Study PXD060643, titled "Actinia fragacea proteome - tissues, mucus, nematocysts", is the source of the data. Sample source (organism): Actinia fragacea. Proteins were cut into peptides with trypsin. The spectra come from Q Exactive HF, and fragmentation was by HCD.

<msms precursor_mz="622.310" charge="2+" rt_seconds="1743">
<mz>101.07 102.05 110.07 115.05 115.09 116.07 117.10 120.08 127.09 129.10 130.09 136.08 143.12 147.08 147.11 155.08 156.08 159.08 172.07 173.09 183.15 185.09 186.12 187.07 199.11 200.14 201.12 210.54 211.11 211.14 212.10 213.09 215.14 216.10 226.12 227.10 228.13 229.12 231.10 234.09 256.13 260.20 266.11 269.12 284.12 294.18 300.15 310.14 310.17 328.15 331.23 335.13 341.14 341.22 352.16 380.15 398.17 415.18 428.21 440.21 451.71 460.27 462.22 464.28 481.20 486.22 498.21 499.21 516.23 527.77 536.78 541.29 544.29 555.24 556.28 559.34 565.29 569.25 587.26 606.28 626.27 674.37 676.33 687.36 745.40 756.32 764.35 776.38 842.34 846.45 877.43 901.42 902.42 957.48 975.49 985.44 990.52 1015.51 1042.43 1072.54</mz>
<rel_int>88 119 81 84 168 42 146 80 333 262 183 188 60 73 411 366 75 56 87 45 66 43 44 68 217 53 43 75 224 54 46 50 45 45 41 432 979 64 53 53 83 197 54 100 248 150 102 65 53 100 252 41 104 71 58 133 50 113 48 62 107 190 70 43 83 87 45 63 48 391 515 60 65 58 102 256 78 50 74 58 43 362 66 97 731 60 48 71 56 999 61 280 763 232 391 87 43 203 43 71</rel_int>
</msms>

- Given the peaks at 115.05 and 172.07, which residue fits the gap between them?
  gap=57.02; residue=glycine (G); residue mass=57.02

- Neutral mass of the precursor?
  1242.605 Da, calculated as (m/z − 1.00728) × 2.

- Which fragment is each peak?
  y1 at 147.11, y2 at 260.20, y3 at 331.23, y4 at 460.27, y5 at 559.34, y6 at 674.37, y7 at 745.40, y8 at 846.45, y9 at 975.49, y10 at 1072.54, y10²⁺ at 536.78, y11²⁺ at 565.29, b2 at 115.05, b3 at 172.07, b4 at 269.12, b5 at 398.17, b6 at 499.21, y1-H2O at 129.10, y1-NH3 at 130.09, y9-H2O at 957.48, y10-H2O²⁺ at 527.77, y11-H2O²⁺ at 556.28, b5-H2O at 380.15, b6-H2O at 481.20, internal GP-CO at 127.09, internal GP at 155.08, internal AD-CO at 159.08, internal TA at 173.09, internal AD at 187.07, internal PE-CO at 199.11, internal VE-CO at 201.12, internal VE-H2O at 211.11, internal GGP at 212.10, internal ET-H2O at 213.09, internal PE at 227.10, internal VE at 229.12, internal ET at 231.10, internal GPE-H2O at 266.11, internal GPE at 284.12, internal VEA at 300.15, internal PET-H2O at 310.14, internal PET at 328.15, internal GGPE at 341.14, internal ADVE at 415.18, Imm-E at 102.05

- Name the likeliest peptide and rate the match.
  1. GGGPETADVEALK: 0.99

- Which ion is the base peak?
  mz=846.45; ion=y8; description=the last 8 residues (TADVEALK), charge 1+